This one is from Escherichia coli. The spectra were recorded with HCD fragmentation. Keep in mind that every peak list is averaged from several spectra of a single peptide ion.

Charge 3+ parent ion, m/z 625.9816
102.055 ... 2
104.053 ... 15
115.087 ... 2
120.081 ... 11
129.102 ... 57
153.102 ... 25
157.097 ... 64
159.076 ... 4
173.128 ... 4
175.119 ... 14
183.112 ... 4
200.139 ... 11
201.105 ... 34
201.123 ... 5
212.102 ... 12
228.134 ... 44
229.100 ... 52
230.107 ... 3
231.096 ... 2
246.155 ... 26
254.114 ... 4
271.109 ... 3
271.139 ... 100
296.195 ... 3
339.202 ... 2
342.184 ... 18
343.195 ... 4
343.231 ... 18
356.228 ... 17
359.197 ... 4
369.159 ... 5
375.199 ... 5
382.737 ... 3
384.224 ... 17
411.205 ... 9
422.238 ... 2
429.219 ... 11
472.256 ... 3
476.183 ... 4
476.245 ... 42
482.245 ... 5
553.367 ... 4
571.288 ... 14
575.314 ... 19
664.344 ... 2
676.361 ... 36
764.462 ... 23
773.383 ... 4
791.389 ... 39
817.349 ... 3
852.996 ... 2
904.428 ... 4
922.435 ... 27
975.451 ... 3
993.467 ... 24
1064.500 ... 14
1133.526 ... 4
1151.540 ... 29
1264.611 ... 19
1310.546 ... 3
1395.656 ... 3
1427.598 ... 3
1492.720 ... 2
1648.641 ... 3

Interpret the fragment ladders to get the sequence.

The 3+ precursor at m/z 625.9816 corresponds to a neutral mass of 1874.923 Da.

y series from the C-terminal end, starting value H2O + H+ (19.018):
y1 175.119: +156.101 = R
y2 246.155: +71.036 = A
y3 375.199: +129.044 = E
y4 476.245: +101.046 = T
y5 575.314: +99.069 = V
y6 676.361: +101.047 = T
y7 791.389: +115.028 = D
y8 922.435: +131.046 = M
y9 993.467: +71.032 = A
y10 1064.500: +71.033 = A
y11 1151.540: +87.040 = S
y12 1264.611: +113.071 = L/I
y13 1395.656: +131.045 = M
y14 1492.720: +97.064 = P
Between the last y ion and the whole peptide (MH+): 383.21 = residues left unassigned

b ions: N-terminus first, starting mass one proton (1.007):
b? 157.097: +156.090 = maybe R, or G + V; order not shown
b? 271.139: +114.042 = N
b? 384.224: +113.085 = L/I

Sequence with mass gaps: [156.090]NLPMLSAAMDTVTEAR. Read L as L or I.

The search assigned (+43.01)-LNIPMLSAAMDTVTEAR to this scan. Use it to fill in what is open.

(+43.01)-L accounts for the 156.090 gap (calc. 156.090).
Whole peptide: calculated 1874.923 Da, measured 1874.923.

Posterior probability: 99%
Fragment ions:
102.055 → imm. E
104.053 → imm. M
129.102 → a1
157.097 → b1
159.076 → internal-SA
173.128 → internal-LS-CO
175.119 → y1
183.112 → internal-LS-H2O
200.139 → internal-NI-CO
201.105 → internal-PM-CO
201.123 → internal-LS
228.134 → internal-NI
229.100 → internal-PM
230.107 → internal-PM+i
231.096 → internal-TE
246.155 → y2
254.114 → b2-NH3
271.139 → b2
342.184 → internal-IPM
343.195 → internal-LSAA
356.228 → a3
375.199 → y3
384.224 → b3
429.219 → internal-PMLS
476.245 → y4
571.288 → internal-PMLSAA
575.314 → y5
676.361 → y6
773.383 → y7-H2O
791.389 → y7
922.435 → y8
975.451 → y9-H2O
993.467 → y9
1064.500 → y10
1133.526 → y11-H2O
1151.540 → y11
1264.611 → y12
1395.656 → y13
1492.720 → y14